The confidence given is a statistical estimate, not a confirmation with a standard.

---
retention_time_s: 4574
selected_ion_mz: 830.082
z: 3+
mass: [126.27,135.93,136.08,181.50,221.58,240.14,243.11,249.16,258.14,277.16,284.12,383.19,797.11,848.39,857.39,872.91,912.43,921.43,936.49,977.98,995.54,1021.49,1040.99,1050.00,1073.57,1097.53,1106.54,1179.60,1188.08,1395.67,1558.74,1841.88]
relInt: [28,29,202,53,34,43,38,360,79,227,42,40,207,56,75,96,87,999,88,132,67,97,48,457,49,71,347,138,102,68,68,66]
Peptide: IYIGSLPGEYTDKDVEREFEK [high]
PTMs: none | Chemical formula: C112H170N26O38 | Share of listed intensity explained: 84% | Bonds covered: 11 of 20 | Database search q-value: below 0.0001 | From protein: RNA recognition motif-containing protein (TGME49_217540, A0A125YG07) | Taxon: Toxoplasma gondii | Stretches of unproven order: G8-E9, T11-D12, K13-D14, V15-K21
Labelled peaks: 921.43 -> y15++, 1050.00 -> y18++, 249.16 -> a2, 1106.54 -> y19++, 277.16 -> b2, 136.08 -> immonium Y, 1179.60 -> y9, 977.98 -> y16++, 1188.08 -> y20++, 1021.49 -> y17++, 872.91 -> y14++, 936.49 -> y7, 912.43 -> y15-H2O++, 258.14 -> y2-H2O, 1097.53 -> y19-H2O++, 1558.74 -> y12, 1395.67 -> y11, 1841.88 -> y15, 1040.99 -> y18-H2O++, 284.12 -> PGE internal

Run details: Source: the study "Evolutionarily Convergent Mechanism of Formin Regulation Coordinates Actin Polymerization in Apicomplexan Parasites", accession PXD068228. The specimen is from Toxoplasma gondii ME49. Recorded for this sample: strain: ME49; extract: in-gel tryptic digest. Digestion of the proteins employed trypsin. The measurements were made on Orbitrap Eclipse.